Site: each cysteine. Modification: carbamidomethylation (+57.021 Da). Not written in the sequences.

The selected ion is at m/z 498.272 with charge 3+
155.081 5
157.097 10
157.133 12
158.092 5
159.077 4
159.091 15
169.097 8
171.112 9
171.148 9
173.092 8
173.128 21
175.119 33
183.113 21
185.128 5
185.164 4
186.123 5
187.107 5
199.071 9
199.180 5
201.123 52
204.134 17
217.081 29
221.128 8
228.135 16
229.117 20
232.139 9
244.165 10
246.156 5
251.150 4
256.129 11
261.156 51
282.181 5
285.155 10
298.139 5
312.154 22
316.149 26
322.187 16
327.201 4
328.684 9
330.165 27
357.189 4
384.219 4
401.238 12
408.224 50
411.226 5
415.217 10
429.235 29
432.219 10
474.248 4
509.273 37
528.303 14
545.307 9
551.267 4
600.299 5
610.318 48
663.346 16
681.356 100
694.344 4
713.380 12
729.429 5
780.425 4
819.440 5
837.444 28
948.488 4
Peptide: LSEVVQGVATTFGGK, 99%
Formula: C66H109N17O22
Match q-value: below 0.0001
Protein: Amidohydrolase family protein (SPO2810, Q5LPN8)
Position in protein: 276-290
Species: Ruegeria pomeroyi
Observed mass: 1491.794 Da
Order taken from the database: L1-S2, G14-K15
Identified fragments: 204.134: y2; 261.156: y3; 408.224: y4; 509.273: y5; 610.318: y6; 681.356: y7; 780.425: y8; 837.444: y9; 201.123: b2; 330.165: b3; 429.235: b4; 528.303: b5; 713.380: b7; 186.123: y2-H2O; 187.107: y2-NH3; 663.346: y7-H2O; 819.440: y9-H2O; 474.248: y10-H2O^2; 183.113: b2-H2O; 312.154: b3-H2O; 411.226: b4-H2O; 173.128: a2; 401.238: a4; 155.081: internal AT-H2O; 157.097: internal GV; 171.112: internal VA; 173.092: internal AT; 199.071: internal SE-H2O; 217.081: internal SE; 228.135: internal VQ; 229.117: internal EV; 285.155: internal VQG; 298.139: internal SEV-H2O; 316.149: internal SEV; 327.201: internal VVQ; 415.217: internal SEVV

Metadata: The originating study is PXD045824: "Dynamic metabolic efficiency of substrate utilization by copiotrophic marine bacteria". Species listed for the study: Alteromonas macleodii and Ruegeria pomeroyi DSS-3. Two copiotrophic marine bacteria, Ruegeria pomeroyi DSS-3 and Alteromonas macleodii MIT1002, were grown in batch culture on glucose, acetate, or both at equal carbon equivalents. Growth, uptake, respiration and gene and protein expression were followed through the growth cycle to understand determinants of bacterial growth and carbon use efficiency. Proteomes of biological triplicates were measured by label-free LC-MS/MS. Experimental condition: strain: DSS-3; material: cells; medium: acetate. Cleavage enzyme: trypsin. Measurements were performed with Orbitrap Fusion as the instrument.